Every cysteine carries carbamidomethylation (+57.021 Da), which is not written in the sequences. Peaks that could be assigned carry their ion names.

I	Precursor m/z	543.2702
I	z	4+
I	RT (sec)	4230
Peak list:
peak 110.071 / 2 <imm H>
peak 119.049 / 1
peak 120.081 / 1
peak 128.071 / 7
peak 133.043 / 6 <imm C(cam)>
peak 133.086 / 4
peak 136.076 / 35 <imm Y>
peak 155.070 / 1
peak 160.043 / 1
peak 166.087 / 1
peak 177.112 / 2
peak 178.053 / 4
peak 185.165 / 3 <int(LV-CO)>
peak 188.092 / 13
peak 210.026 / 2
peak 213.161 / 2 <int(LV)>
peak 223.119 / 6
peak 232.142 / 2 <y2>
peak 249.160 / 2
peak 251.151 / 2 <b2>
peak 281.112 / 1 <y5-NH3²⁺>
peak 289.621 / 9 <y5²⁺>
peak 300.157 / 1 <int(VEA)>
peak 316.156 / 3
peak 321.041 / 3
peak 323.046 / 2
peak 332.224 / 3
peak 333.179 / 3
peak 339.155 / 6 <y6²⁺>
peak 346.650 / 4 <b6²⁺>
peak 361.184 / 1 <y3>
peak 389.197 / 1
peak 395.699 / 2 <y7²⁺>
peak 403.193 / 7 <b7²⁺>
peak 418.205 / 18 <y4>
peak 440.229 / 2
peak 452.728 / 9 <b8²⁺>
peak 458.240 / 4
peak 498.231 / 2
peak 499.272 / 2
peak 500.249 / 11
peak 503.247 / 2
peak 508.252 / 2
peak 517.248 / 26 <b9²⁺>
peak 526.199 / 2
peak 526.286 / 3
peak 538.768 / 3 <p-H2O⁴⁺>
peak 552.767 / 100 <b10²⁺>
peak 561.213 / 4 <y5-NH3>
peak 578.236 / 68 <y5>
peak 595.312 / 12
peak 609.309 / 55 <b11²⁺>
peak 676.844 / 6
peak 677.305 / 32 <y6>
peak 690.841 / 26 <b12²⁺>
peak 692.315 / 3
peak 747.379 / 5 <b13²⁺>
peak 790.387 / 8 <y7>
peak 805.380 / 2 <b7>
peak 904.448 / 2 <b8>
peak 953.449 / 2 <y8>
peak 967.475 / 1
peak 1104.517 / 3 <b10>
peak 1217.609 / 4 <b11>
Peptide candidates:
* HLCGSHLVEALYLVCGERG 99%
PTMs: only the fixed ones
Formula: C93H148N28O28S2
Theoretical neutral mass: 2169.0459 Da
Mass error: +2.7 ppm
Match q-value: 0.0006

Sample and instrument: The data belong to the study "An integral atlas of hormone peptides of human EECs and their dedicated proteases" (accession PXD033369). The sample was obtained from Homo sapiens. Sample conditions: genotype: CPE knockout. Protease treatment was omitted before the peptides were measured. The data come from Orbitrap Exploris 480.